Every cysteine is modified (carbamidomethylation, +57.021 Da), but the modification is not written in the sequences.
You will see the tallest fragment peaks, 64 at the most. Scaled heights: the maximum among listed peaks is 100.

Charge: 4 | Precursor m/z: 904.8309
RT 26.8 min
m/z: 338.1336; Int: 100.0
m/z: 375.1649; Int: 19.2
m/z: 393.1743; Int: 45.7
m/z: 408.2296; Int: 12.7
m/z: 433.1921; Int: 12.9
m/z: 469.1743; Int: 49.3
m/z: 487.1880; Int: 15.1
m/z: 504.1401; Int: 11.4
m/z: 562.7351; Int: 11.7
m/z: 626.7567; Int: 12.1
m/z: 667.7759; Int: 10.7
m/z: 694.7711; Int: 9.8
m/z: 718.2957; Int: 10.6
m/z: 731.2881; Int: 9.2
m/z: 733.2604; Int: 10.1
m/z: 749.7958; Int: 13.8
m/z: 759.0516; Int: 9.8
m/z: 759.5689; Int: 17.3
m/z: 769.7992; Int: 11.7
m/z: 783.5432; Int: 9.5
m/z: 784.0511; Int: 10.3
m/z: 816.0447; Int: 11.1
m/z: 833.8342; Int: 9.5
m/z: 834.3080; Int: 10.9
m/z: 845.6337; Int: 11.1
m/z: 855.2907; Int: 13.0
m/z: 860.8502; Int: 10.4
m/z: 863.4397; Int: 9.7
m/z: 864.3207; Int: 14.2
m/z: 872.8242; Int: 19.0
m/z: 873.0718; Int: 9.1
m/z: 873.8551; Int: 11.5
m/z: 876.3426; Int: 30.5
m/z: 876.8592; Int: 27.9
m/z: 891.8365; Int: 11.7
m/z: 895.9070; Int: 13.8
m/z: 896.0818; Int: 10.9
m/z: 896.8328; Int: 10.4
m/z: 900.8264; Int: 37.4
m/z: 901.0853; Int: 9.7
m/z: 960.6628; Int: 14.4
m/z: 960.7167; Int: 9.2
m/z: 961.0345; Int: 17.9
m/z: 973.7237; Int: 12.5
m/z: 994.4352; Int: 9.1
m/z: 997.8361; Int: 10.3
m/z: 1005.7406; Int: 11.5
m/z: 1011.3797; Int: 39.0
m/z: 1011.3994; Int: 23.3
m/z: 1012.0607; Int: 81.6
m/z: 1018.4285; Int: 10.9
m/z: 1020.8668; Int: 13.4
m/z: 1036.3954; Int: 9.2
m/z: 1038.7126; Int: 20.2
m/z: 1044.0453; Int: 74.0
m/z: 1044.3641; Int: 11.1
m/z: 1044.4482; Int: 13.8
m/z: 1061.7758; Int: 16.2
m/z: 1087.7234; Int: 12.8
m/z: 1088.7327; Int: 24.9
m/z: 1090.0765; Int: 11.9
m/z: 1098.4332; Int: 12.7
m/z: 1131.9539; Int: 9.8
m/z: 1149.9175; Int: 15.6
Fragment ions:
833.8342: y13(2+)
1044.0453: y25(3+)
1087.7234: y26(3+)
487.1880: b4
1011.3797: y16-H2O(2+)
338.1336: b3-H2O
469.1743: b4-H2O
Candidate: EPEMPGPREES(+79.97)EEEEDEDDEEEEEEEKEK (confidence 0.60)

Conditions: In terms of species, the sample is from Homo sapiens. The proteins underwent trypsin digestion. Run on autoflex.